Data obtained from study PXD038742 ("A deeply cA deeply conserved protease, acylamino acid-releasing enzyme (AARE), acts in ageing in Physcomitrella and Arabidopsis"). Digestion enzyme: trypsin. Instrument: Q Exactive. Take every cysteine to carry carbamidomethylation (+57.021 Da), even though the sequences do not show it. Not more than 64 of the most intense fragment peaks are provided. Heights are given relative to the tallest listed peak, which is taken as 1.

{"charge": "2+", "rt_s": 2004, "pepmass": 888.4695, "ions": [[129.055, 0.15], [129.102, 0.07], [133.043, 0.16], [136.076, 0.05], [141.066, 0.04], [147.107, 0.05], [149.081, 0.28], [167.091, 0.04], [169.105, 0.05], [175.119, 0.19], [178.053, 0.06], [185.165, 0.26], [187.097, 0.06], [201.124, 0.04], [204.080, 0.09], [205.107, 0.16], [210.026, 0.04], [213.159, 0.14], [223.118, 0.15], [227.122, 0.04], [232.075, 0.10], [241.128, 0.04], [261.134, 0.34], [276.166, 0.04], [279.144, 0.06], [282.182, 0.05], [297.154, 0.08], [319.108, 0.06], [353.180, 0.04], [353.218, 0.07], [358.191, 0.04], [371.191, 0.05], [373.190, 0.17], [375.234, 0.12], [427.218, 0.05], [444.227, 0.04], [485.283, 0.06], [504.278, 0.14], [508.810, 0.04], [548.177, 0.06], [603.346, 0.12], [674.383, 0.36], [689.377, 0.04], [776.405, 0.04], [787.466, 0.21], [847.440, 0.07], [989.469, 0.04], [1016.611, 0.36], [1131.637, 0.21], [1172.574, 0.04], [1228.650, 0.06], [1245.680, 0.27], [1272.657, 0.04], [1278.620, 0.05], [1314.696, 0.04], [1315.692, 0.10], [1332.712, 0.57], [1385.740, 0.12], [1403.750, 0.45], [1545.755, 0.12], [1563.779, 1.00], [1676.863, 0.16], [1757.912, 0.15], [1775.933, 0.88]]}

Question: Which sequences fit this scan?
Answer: VICASNDKTIAVEVTR (99%)

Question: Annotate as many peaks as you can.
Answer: C(cam) immonium at 133.043, y1 at 175.119, a2 at 185.165, internal VT at 201.124, internal CA-CO at 204.080, b2 at 213.159, internal CA at 232.075, y2 at 276.166, internal CAS at 319.108, b3 at 373.190, y3 at 375.234, b4 at 444.227, y4 at 504.278, y9²⁺ at 508.810, y5 at 603.346, y6 at 674.383, y7 at 787.466, b9 at 989.469, y9 at 1016.611, y10 at 1131.637, y11-NH3 at 1228.650, y11 at 1245.680, b12 at 1272.657, y12-H2O at 1314.696, y12-NH3 at 1315.692, y12 at 1332.712, y13-H2O at 1385.740, y13 at 1403.750, y14-H2O at 1545.755, y14 at 1563.779, y15 at 1676.863, p at 1775.933

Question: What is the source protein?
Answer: Small ribosomal subunit protein uS17c (LOC112277548, A0A2K1L7Z0, Physcomitrium patens), residues 56 to 71.

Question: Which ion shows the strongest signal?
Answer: m/z 1563.779 is y14: the last 14 residues (CASNDKTIAVEVTR), charge 1+.

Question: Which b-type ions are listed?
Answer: b2, b3, b4, b9 and b12.